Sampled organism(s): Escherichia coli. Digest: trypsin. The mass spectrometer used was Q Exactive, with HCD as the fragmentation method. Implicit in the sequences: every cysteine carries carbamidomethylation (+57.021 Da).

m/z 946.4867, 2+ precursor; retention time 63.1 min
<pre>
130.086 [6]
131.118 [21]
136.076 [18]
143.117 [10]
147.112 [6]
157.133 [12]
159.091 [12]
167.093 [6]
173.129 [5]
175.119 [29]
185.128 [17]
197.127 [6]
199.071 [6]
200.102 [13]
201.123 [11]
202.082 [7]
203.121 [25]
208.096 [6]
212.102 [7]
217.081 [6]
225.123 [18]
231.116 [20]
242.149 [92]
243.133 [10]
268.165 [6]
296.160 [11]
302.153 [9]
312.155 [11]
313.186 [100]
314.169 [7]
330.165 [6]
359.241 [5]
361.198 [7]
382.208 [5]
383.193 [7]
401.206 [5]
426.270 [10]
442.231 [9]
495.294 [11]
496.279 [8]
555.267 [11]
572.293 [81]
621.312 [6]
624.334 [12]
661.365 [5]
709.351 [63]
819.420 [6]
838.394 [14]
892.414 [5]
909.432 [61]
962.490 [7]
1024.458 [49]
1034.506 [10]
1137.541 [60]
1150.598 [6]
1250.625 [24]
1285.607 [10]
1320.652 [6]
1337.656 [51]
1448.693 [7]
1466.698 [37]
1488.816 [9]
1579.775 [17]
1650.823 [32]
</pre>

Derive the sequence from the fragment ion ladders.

With m/z 946.4867 and charge 2+, the precursor has a neutral mass of 1890.959 Da.

The y-ion series, read from the C-terminus, with a start of 19.018 (water plus a proton):
y1 175.119: +156.101 = R
y2 361.198: +186.079 = W
y4 572.293: +211.095 = possibly N + P (order not shown)
y5 709.351: +137.058 = H
y6 838.394: +129.043 = E
y7 909.432: +71.038 = A
y8 1024.458: +115.026 = D
y9 1137.541: +113.083 = L/I
y10 1250.625: +113.084 = L/I
y11 1337.656: +87.031 = S
y12 1466.698: +129.042 = E
y13 1579.775: +113.077 = L/I
y14 1650.823: +71.048 = A
Last y ion to whole peptide (MH+): 241.14 = possibly L/I + Q (order not shown)

Here is the b series, read from the N-terminus and starting from a proton (1.007):
b2 242.149: +241.142 = possibly L/I + Q (order not shown)
b3 313.186: +71.037 = A
b4 426.270: +113.084 = L/I

Sequence with mass gaps: <gap 241.142>ALESLLDAEH<gap 211.095>WR. Mass does not tell L from I, so L stands for either.

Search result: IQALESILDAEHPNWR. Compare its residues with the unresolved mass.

IQ accounts for the 241.142 gap (calc. 241.143).
PN accounts for the 211.095 gap (calc. 211.096).
The whole peptide comes to 1890.959 Da, against 1890.959 measured.

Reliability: near certain, 99%
What each peak is: int AL-CO (157.133); W immonium (159.091); int SI-CO (173.129); y1 (175.119); int AL (185.128); int ES-H2O (199.071); int QA (200.102); int SI (201.123); int PN (212.102); int ES (217.081); b2-NH3 (225.123); b2 (242.149); int LE (243.133); b3-NH3 (296.160); int LES-H2O (312.155); b3 (313.186); int ALE (314.169); int LES (330.165); y2 (361.198); b4 (426.270); int QALE (442.231); y4-NH3 (555.267); y4 (572.293); b6-H2O (624.334); y5 (709.351); y6 (838.394); y7 (909.432); y8 (1024.458); y9 (1137.541); y10 (1250.625); y11 (1337.656); y12-H2O (1448.693); y12 (1466.698); y13 (1579.775); y14 (1650.823)